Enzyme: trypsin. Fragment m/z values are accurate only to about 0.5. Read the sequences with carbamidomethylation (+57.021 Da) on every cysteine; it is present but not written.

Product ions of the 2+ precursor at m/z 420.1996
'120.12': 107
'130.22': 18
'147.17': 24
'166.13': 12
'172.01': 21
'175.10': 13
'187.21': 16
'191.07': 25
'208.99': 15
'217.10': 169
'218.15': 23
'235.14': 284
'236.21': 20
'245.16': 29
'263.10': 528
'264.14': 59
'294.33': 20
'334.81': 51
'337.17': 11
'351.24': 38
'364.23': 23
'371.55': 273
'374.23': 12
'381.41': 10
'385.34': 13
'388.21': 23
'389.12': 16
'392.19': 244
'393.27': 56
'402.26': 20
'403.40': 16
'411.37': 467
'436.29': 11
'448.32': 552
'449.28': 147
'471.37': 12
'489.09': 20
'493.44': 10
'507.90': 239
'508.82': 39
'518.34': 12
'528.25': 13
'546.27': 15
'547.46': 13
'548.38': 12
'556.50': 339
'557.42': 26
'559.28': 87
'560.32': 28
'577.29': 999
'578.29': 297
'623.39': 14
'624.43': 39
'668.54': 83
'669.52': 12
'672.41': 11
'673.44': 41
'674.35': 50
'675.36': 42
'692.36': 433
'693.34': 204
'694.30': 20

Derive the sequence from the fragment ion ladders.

With a charge of 2+, the precursor at m/z 420.1996 amounts to 838.385 Da as a neutral molecule.

Series: y; read from: C-terminus; start: water plus a proton (19.018):
y1 147.17: +128.15 = K/Q
y3 351.24: +204.07 = a gap consistent with F + G, or G + M(+15.99)
y4 448.32: +97.08 = P
y5 577.29: +128.97 = E
y6 692.36: +115.07 = D
MH+ exceeds the last y ion by 147.03, corresponding to F

We read the b series from the N-terminus, starting from a proton (1.007):
b2 263.10: +262.09 = a gap consistent with D + F, or D + M(+15.99), or M + M, or V + Y
b3 392.19: +129.09 = E
b4 489.09: +96.90 = P
b6 693.34: +204.25 = a gap consistent with F + G, or G + M(+15.99)
From the last b ion to the whole peptide (MH+ - H2O): 128.04 = K/Q

These singly charged ions give only part of the sequence: FDEP[204.25 Da](K/Q).

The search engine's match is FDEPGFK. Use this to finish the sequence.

204.25 = GF (calculated 204.090)
Its calculated mass is 838.386 Da, and the precursor gives 838.385.

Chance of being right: 0.99
Peak identities:
577.29,y5
448.32,y4
263.10,b2
411.37,prec-H2O++
692.36,y6
578.29,y5 isotope
235.14,a2
392.19,b3
693.34,b6
449.28,y4 isotope
559.28,y5-H2O
393.27,b3 isotope
674.35,y6-H2O
351.24,y3
245.16,b2-H2O
147.17,y1
364.23,a3
489.09,b4
694.30,b6 isotope